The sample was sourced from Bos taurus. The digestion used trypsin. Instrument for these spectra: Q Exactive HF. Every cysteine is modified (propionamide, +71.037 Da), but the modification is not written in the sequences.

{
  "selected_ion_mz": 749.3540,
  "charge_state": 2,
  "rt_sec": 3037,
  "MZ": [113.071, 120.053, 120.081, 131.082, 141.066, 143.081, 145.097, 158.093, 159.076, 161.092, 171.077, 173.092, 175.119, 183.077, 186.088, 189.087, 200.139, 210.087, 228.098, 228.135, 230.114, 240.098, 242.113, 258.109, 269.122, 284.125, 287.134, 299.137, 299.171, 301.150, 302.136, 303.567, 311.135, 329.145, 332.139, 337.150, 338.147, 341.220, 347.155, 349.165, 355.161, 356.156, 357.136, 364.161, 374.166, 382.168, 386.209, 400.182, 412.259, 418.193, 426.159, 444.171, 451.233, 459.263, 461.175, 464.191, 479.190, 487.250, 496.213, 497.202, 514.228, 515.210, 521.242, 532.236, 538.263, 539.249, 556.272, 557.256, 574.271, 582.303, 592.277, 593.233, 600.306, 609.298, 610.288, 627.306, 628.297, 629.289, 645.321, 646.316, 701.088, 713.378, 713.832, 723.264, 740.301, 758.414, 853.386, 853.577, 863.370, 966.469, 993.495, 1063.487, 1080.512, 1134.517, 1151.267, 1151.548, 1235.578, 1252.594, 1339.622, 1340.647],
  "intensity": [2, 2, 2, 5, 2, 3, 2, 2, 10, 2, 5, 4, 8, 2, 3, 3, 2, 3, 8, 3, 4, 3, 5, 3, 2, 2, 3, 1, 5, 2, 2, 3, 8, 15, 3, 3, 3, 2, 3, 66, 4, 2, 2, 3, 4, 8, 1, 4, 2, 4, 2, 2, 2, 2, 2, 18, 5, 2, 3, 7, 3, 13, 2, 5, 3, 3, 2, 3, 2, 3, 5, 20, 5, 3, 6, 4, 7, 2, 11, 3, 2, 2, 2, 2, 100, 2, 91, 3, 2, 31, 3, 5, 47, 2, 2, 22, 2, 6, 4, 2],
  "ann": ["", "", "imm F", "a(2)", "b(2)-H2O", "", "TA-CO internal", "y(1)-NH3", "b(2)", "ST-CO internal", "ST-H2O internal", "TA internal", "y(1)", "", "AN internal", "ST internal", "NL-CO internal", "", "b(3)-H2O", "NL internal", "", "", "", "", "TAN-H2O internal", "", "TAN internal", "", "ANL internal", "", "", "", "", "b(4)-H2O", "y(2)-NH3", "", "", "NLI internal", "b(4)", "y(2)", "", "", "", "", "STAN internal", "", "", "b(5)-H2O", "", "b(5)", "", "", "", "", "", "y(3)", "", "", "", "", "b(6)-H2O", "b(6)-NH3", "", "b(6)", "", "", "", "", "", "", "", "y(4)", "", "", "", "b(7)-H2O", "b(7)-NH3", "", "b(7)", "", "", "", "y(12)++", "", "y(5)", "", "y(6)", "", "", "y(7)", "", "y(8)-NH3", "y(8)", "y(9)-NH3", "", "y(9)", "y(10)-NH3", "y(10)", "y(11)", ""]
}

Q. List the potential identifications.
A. {"ASSTANLIFEDCR": 0.99}

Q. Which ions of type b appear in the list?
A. b2, b4, b5, b6 and b7.

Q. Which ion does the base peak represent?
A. The ion at m/z 740.301 is y(5), corresponding to the last 5 residues (FEDCR), charge 1+.

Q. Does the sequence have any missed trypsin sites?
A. Zero.